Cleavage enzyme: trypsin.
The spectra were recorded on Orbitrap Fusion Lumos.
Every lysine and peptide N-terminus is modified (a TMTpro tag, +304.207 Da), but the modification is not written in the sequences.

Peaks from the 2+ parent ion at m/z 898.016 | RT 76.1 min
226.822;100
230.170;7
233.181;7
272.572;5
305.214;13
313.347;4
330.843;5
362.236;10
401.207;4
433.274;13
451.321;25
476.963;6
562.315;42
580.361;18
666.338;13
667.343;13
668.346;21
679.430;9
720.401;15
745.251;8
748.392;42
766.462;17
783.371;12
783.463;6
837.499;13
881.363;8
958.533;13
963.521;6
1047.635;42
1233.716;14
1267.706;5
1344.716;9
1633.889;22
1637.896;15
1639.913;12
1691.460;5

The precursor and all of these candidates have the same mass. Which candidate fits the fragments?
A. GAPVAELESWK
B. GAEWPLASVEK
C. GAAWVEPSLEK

The answer is B. The b and y ion matches total 4 for A, 13 for B and 5 for C.

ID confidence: 99%
Matched peaks: y7 = 1047.64, b3 = 562.32, b4 = 748.39, y1 = 451.32, y2 = 580.36, y4 = 766.46, a4 = 720.40, y8 = 1233.72, tag ion = 305.21, b6 = 958.53, y5 = 837.50, b2 = 433.27, b1 = 362.24, y3 = 679.43, b10 = 1344.72